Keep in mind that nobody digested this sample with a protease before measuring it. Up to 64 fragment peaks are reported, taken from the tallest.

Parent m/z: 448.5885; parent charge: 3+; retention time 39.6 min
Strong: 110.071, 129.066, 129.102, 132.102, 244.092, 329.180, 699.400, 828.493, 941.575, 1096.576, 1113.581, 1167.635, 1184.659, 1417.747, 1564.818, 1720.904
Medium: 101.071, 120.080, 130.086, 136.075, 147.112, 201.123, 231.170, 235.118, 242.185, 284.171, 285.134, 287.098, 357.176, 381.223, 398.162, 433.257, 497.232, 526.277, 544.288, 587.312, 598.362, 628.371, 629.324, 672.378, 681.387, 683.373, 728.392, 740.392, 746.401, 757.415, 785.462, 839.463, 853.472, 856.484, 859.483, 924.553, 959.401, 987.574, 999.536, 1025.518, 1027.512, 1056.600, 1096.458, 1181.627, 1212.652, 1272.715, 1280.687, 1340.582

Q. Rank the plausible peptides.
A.
- AGDIKLTKDGNVL: 0.99

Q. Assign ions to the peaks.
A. 132.102 -> y1, 231.170 -> y2, 746.401 -> y7, 859.483 -> y8, 987.574 -> y9, 1272.715 -> y12, 129.066 -> b2, 244.092 -> b3, 357.176 -> b4, 699.400 -> b7, 999.536 -> b10, 1113.581 -> b11, 1212.652 -> b12, 728.392 -> y7-H2O, 681.387 -> b7-H2O, 101.071 -> a2, 329.180 -> a4, 1184.659 -> a12, 287.098 -> internal DGN
Further peaks fit a co-eluting peptide: LPFHSVIYHEDDIKYPHK (5+), giving 147.112 -> y1, 284.171 -> y2, 381.223 -> y3, 544.288 -> y4, 672.378 -> y5, 785.462 -> y6